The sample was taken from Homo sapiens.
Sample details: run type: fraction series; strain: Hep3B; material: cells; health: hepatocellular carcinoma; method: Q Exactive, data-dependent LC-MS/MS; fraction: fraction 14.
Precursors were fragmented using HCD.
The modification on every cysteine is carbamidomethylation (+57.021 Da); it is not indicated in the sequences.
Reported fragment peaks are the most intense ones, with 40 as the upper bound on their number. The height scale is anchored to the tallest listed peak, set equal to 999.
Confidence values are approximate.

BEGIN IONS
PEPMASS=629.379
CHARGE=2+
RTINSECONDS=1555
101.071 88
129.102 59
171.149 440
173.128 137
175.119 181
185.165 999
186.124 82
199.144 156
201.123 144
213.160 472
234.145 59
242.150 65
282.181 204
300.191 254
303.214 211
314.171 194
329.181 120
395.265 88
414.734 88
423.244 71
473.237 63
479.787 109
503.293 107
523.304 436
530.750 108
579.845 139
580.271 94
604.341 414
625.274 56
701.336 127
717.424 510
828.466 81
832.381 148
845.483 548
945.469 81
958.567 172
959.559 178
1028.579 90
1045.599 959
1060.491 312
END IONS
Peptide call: VISLQLTAEKR (confidence 99%)
Calculated mass: 1256.7452 Da | Explained intensity: 75% | Species: Homo sapiens | Order taken from the database: A8-E9
Fragment matches:
101.071: immonium Q
173.128: IS-CO internal
175.119: y1
185.165: a2
201.123: IS internal
213.160: b2
242.150: LQ internal
282.181: b3-H2O
300.191: b3
303.214: y2
329.181: SLQ internal
395.265: b4-H2O
414.734: y7-NH3++
423.244: y7++
479.787: y8++
503.293: y4
523.304: y9++
579.845: y10++
604.341: y5
717.424: y6
845.483: y7
958.567: y8
1028.579: y9-NH3
1045.599: y9